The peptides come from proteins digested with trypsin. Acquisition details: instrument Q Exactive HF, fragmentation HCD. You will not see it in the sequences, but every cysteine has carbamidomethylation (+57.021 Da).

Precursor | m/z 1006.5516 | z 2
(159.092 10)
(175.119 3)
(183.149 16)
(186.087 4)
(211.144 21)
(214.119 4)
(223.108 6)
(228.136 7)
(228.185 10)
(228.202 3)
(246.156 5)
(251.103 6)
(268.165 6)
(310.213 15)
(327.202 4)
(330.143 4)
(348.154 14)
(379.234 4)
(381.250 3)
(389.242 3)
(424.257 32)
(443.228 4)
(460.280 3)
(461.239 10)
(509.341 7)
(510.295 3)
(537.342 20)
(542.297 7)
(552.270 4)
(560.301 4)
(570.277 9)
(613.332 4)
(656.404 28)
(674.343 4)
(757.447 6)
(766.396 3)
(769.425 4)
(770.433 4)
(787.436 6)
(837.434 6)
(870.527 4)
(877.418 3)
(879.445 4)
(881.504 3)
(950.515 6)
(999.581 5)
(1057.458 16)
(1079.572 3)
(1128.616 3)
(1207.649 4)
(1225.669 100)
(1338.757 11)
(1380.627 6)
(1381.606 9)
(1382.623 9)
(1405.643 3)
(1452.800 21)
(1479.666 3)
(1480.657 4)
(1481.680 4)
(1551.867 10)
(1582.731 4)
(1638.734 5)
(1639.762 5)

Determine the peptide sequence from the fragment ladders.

The precursor appears at m/z 1006.5516 with charge 2+; its neutral mass is 2011.089 Da.

y ions in order from the C-terminus, measured from water plus a proton (19.018):
y ion 389.242: +370.224 = unidentified residues
y ion 460.280: +71.038 = A
y ion 656.404: +196.124 = possibly P + V
y ion 757.447: +101.043 = T
y ion 870.527: +113.080 = L/I
y ion 999.581: +129.054 = E
y ion 1128.616: +129.035 = E
y ion 1225.669: +97.053 = P
y ion 1338.757: +113.088 = L/I
y ion 1452.800: +114.043 = N
y ion 1551.867: +99.067 = V
Taking the last y ion from MH+ leaves 460.23 = unidentified residues

With a proton (1.007) as the starting point, the b ladder from the N-terminus reads:
b2 251.103: +250.096 = possibly S + Y
b3 348.154: +97.051 = P
b4 461.239: +113.085 = L/I
b5 560.301: +99.062 = V
b6 674.343: +114.042 = N
b7 787.436: +113.093 = L/I

Putting the steps together: (250.096 Da)PLVNLPEELT(196.124 Da)A(370.224 Da). This is not a full sequence. Read L as L or I.

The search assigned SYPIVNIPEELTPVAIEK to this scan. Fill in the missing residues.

SY weighs 250.095, for the gap of 250.096.
PV weighs 196.121, for the gap of 196.124.
IEK weighs 370.222, for the gap of 370.224.
Peptide mass: 2011.088 Da (calculated).

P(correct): 99%
Peaks accounted for: 389.242 (y3+), 460.280 (y4+), 656.404 (y6+), 757.447 (y7+), 870.527 (y8+), 999.581 (y9+), 1128.616 (y10+), 1225.669 (y11+), 613.332 (y11++), 1338.757 (y12+), 1452.800 (y13+), 1551.867 (y14+), 881.504 (y16++), 251.103 (b2+), 348.154 (b3+), 461.239 (b4+), 560.301 (b5+), 674.343 (b6+), 787.436 (b7+), 1207.649 (y11-H2O+), 330.143 (b3-H2O+), 443.228 (b4-H2O+), 542.297 (b5-H2O+), 769.425 (b7-H2O+), 223.108 (a2+), 183.149 (PI-CO internal), 211.144 (PI internal), 214.119 (VN internal), 228.136 (NI internal), 268.165 (PVA internal), 310.213 (PIV internal), 327.202 (IVN internal), 381.250 (PVAI internal), 424.257 (PIVN internal), 510.295 (PVAIE internal), 537.342 (PIVNI internal), 570.277 (PEELT internal)